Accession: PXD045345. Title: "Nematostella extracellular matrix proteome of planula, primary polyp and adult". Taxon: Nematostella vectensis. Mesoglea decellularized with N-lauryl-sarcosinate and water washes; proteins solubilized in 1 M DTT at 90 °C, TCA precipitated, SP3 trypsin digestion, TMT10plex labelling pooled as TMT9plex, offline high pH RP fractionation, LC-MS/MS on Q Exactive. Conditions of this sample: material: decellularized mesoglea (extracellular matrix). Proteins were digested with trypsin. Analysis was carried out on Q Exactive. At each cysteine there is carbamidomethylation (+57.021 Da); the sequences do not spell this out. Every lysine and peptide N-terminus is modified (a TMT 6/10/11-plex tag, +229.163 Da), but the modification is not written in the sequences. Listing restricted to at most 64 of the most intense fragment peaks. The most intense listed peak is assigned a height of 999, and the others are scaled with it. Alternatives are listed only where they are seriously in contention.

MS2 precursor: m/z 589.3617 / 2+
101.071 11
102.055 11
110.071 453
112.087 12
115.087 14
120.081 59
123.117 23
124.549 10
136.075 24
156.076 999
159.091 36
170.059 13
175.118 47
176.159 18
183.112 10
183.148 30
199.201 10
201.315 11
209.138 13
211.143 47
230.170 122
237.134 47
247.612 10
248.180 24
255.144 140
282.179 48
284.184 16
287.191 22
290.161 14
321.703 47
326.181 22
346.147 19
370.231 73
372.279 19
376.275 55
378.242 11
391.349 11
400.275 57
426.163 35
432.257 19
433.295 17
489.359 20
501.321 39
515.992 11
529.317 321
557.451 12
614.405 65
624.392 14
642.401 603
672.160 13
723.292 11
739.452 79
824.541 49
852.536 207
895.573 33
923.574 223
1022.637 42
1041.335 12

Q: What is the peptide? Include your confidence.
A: GLELPLAVH [very strong]

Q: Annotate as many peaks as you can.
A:
102.055 → Imm-E
110.071 → Imm-H
156.076 → y1
183.148 → int. LP-CO
211.143 → int. LP
230.170 → tag ion
237.134 → y2-H2O
255.144 → y2
282.179 → int. PLA
287.191 → b1
326.181 → y3
372.279 → a2
400.275 → b2
501.321 → a3
529.317 → b3
614.405 → a4
624.392 → b4-H2O
642.401 → b4
739.452 → b5
824.541 → a6
852.536 → b6
895.573 → a7
923.574 → b7
1022.637 → b8